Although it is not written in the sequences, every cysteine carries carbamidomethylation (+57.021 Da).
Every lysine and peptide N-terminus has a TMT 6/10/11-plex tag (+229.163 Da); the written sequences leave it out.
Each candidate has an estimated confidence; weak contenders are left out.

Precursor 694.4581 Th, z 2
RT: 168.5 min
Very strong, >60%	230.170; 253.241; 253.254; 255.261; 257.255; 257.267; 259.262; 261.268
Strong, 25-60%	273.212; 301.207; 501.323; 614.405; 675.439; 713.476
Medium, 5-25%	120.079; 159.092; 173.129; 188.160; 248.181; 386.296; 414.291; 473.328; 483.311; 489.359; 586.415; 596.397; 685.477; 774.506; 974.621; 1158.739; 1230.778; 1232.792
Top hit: AISLVWKL (very high, 99%)
PTMs: only the fixed ones | Elemental formula: C62[13C]8H116N12[15N]2O14 | Theoretical neutral mass: 1386.9005 Da | Error: +0.9 ppm | Explained intensity: 45% | Bond coverage: 6 of 7
Assigned peaks: y2 +KL (489.359) | y3 +W (675.439) | y4 +V (774.506) | y6 +SL (974.621) | b1 +A (301.207) | b2 +I (414.291) | b3 +S (501.323) | b4 +L (614.405) | b5 +V (713.476) | b3-H2O (483.311) | b4-H2O (596.397) | a1 (273.212) | a2 (386.296) | a3 (473.328) | a4 (586.415) | a5 (685.477) | imm. W (159.092) | intact tag (230.170)

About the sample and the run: Derived from Mytilus galloprovincialis. Conditions of this sample: material: oocytes; multiplexed conditions: seawater control, DMSO 1.5 M, ethylene glycol 1.5 M, each cryoprotectant with flash freezing or monitored slow freezing; fraction: 8. For digestion, trypsin was used. These spectra were measured on LTQ Orbitrap Elite.